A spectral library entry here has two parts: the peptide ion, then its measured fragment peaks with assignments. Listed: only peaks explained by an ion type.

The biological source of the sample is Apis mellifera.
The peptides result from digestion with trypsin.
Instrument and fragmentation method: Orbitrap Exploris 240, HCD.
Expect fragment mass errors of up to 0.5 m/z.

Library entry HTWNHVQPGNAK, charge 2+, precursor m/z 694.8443
129.2 37 y1-H2O+
147.2 34 y1+
201.1 21 y2-NH3+
211.2 17 a2+
218.2 23 y2+
221.1 16 b2-H2O+
239.2 69 b2+
315.2 12 y3-NH3+
332.3 15 y3+
389.2 33 y4+
468.2 12 y5-H2O+
469.2 17 y5-NH3+
486.4 100 y5+
539.2 20 b4+
597.3 48 y6-NH3+
598.3 23 y6-NH3+ isotope
614.4 11 y6+
658.3 11 b5-H2O+
676.4 22 b5+
713.6 11 y7+
758.4 12 b6-NH3+
775.3 14 b6+
886.5 32 b7-NH3+
887.4 20 b7-NH3+ isotope
903.5 14 b7+
Confidence: 0.99

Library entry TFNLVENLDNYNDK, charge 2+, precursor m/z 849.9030
136.2 9 imm(Y)
147.2 10 y1+
221.1 100 a2+
244.2 12 y2-H2O+
249.2 61 b2+
262.2 31 y2+
345.2 8 b3-H2O+
359.1 12 y3-NH3+
363.2 68 b3+
364.3 12 b3+ isotope
376.2 24 y3+
448.3 12 a4+
458.3 8 b4-H2O+
476.3 21 b4+
477.3 6 b4+ isotope
498.4 19 y8++
522.3 7 y4-NH3+
539.2 20 y4+
540.3 7 y4+ isotope
653.3 35 y5+
654.3 7 y5+ isotope
768.3 14 y6+
881.4 10 y7+
978.4 5 y8-NH3+
995.5 15 y8+
996.5 7 y8+ isotope
1106.6 7 y9-H2O+
1124.6 25 y9+
1125.6 15 y9+ isotope
1223.7 22 y10+
1224.6 8 y10+ isotope
1450.8 5 y12+
Confidence: 0.99